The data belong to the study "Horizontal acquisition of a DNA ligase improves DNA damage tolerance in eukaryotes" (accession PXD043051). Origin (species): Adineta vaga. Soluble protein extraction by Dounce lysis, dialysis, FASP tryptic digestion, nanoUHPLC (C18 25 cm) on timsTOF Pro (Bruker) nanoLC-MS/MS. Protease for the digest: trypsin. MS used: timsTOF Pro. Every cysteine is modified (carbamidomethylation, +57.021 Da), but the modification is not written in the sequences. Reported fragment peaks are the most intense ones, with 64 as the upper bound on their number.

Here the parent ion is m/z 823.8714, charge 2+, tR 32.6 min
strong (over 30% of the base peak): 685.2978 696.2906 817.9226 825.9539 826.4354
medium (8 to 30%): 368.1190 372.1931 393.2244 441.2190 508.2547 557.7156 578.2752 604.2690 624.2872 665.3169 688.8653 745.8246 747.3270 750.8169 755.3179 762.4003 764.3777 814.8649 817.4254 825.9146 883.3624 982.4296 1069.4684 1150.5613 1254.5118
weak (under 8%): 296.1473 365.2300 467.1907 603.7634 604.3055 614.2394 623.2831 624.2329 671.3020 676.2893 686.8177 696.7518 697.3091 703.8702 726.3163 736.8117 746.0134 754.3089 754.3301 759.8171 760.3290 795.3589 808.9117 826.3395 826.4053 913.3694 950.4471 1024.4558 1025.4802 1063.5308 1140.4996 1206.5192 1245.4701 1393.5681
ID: GVVHDDMEVSHYMK
Est. probability: 0.99
Chemical formula: C70H107N19O23S2
Monoisotopic mass: 1645.7229 Da
Mass error: +3.3 ppm
Bond coverage: 12 of 13
Neutral mass: 1645.728 Da
Order taken from the database: M7-E8
Interpreted peaks:
696.2906 → y11++
685.2978 → b12++
745.8246 → y12++
764.3777 → y6
883.3624 → b8
814.8649 → precursor-H2O++
750.8169 → b13++
508.2547 → b5
1254.5118 → y10
665.3169 → y5
441.2190 → y3
393.2244 → b4
578.2752 → y4
982.4296 → b9
1069.4684 → b10
368.1190 → internal HDD
623.2831 → b6
736.8117 → y12-H2O++
365.2300 → a4
603.7634 → b11++
1024.4558 → y8
676.2893 → b12-H2O++
467.1907 → internal VHDD
795.3589 → y13++
1206.5192 → b11